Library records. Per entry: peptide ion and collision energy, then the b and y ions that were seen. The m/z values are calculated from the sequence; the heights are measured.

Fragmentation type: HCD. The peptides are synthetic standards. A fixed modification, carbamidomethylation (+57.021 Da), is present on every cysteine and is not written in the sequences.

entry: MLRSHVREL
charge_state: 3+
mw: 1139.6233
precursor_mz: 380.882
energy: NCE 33
#m/z (Th)	relative abundance	ion
132.102	106	y1
313.166	78	b5(2+)
327.190	154	y5(2+)
370.706	54	y6(2+)
401.233	131	b3
417.246	311	y3
440.750	141	b7(2+)
448.757	1000	y7(2+)
488.265	73	b4
505.299	943	y8(2+)
516.314	571	y4
625.324	133	b5
653.373	145	y5
740.405	176	y6
//

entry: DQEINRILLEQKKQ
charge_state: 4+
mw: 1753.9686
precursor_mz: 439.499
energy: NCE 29
#m/z (Th)	relative abundance	ion
147.076	576	y1
244.093	420	b2
266.166	143	y4(2+)
275.171	91	y2
330.687	41	y5(2+)
373.135	76	b3
385.912	76	y9(3+)
387.229	296	y6(2+)
423.926	740	y10(3+)
443.771	233	y7(2+)
461.621	909	y11(3+)
500.314	85	y8(2+)
504.635	1000	y12(3+)
531.325	176	y4
635.385	277	y10(2+)
660.367	283	y5
691.928	44	y11(2+)
773.452	214	y6
//

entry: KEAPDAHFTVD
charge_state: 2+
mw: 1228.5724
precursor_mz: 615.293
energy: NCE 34
#m/z (Th)	relative abundance	ion
134.045	51	y1
233.113	295	y2
258.145	186	b2
329.182	363	b3
334.161	62	y3
375.182	1000	b7(2+)
448.717	440	b8(2+)
451.206	31	y8(2+)
481.229	104	y4
499.241	508	b9(2+)
541.262	262	b5
548.775	71	b10(2+)
612.299	552	b6
618.288	177	y5
689.325	118	y6
749.358	571	b7
804.352	21	y7
896.426	156	b8
901.405	251	y8
972.442	262	y9
997.474	75	b9
1101.485	93	y10
//

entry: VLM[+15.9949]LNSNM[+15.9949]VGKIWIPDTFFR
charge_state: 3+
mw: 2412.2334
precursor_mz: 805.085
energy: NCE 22
#m/z (Th)	relative abundance	ion
213.160	62	b2
360.195	120	b3
391.695	162	y6(2+)
448.237	53	y7(2+)
473.279	55	b4
610.312	73	b11(2+)
666.854	277	b12(2+)
674.354	69	b6
690.377	101	y11(2+)
759.894	314	b13(2+)
782.383	1000	y6
788.397	105	b7
816.436	474	b14(2+)
870.451	53	y14(2+)
895.467	221	y7
913.967	154	y15(2+)
970.988	207	y16(2+)
1027.530	269	y17(2+)
1034.501	58	b9
1081.547	244	y8
1101.048	182	y18(2+)
1219.617	45	b11
1332.701	72	b12
//

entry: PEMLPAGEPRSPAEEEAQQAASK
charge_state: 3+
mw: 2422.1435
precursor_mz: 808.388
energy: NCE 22
#m/z (Th)	relative abundance	ion
147.113	9	y1
227.103	158	b2
234.145	13	y2
305.182	12	y3
358.143	274	b3
471.227	345	b4
568.280	15	b5
583.287	7	b11(2+)
639.317	19	b6
696.339	23	b7
703.373	11	y7
796.375	27	b15(2+)
799.892	154	y15(2+)
825.381	31	b8
860.896	16	b16(2+)
864.413	16	y16(2+)
892.924	36	y17(2+)
928.443	29	y18(2+)
961.458	13	y9
976.969	1000	y19(2+)
1033.511	73	y20(2+)
1099.031	109	y21(2+)
1163.553	27	y22(2+)
//

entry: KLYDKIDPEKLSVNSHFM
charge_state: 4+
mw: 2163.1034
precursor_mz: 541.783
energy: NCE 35
#m/z (Th)	relative abundance	ion
150.058	1000	y1
242.186	210	b2
297.127	372	y2
405.250	67	b3
434.186	144	y3
438.745	388	b7(2+)
448.590	46	b11(3+)
520.277	359	b4
521.218	64	y4
531.774	113	y9(2+)
551.793	88	b9(2+)
587.294	87	y15(3+)
596.295	41	y10(2+)
615.840	109	b10(2+)
641.649	108	y16(3+)
644.821	642	y11(2+)
648.372	216	b5
679.343	176	y17(3+)
702.335	135	y12(2+)
734.329	116	y6
821.361	317	y7
876.483	142	b7
934.445	293	y8
//

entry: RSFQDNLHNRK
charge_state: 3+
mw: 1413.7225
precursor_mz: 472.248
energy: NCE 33
#m/z (Th)	relative abundance	ion
147.113	52	y1
244.140	76	b2
260.137	45	b4(2+)
277.662	430	y4(2+)
303.214	46	y2
317.651	30	b5(2+)
334.204	130	y5(2+)
391.209	347	b3
417.257	557	y3
431.214	20	b7(2+)
448.738	36	y7(2+)
499.744	30	b8(2+)
519.267	267	b4
554.316	1000	y4
556.765	21	b9(2+)
586.302	23	y9(2+)
629.818	34	y10(2+)
634.294	949	b5
634.816	30	b10(2+)
667.400	167	y5
748.337	777	b6
781.443	72	y6
861.421	162	b7
896.470	62	y7
//

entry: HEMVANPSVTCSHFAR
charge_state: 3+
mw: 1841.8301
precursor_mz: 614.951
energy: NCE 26
#m/z (Th)	relative abundance	ion
175.119	91	y1
246.156	81	y2
267.109	454	b2
309.161	78	y5(2+)
390.179	122	b7(2+)
393.224	120	y3
433.695	116	b8(2+)
439.701	305	y7(2+)
497.218	153	b4
530.283	93	y4
533.753	97	b10(2+)
568.255	110	b5
581.277	642	y10(2+)
617.315	239	y5
638.299	94	y11(2+)
673.817	187	y12(2+)
682.298	871	b6
723.351	81	y13(2+)
725.814	157	b13(2+)
777.346	311	y6
779.350	91	b7
788.872	545	y14(2+)
853.393	291	y15(2+)
866.383	133	b8
878.394	1000	y7
965.451	123	b9
977.462	439	y8
1064.494	77	y9
1161.547	223	y10
//

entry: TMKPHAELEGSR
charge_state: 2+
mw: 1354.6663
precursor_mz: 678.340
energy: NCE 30
#m/z (Th)	relative abundance	ion
233.095	69	b2
319.172	65	y3
361.190	30	b3
449.723	127	y8(2+)
498.249	365	y9(2+)
561.299	28	y5
562.296	344	y10(2+)
595.302	15	b5
666.339	26	b6
690.342	58	y6
761.379	160	y7
898.438	132	y8
995.490	1000	y9
1123.585	28	y10
//

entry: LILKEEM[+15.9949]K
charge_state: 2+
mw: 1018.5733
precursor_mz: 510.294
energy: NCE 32
#m/z (Th)	relative abundance	ion
147.113	93	y1
227.175	692	b2
294.148	213	y2
340.259	47	b3
340.668	78	y5(2+)
397.210	457	y6(2+)
423.191	75	y3
437.241	2	b7(2+)
453.752	305	y7(2+)
468.354	15	b4
552.233	282	y4
597.397	45	b5
680.328	443	y5
726.440	93	b6
793.412	1000	y6
873.475	19	b7
906.496	90	y7
//

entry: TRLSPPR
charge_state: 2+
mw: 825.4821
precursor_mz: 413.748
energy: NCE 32
#m/z (Th)	relative abundance	ion
175.119	440	y1
229.640	26	b4(2+)
258.156	106	b2
272.172	48	y2
278.166	43	b5(2+)
285.174	190	y5(2+)
363.224	85	y6(2+)
369.224	244	y3
456.257	303	y4
458.272	453	b4
569.341	1000	y5
652.378	44	b6
//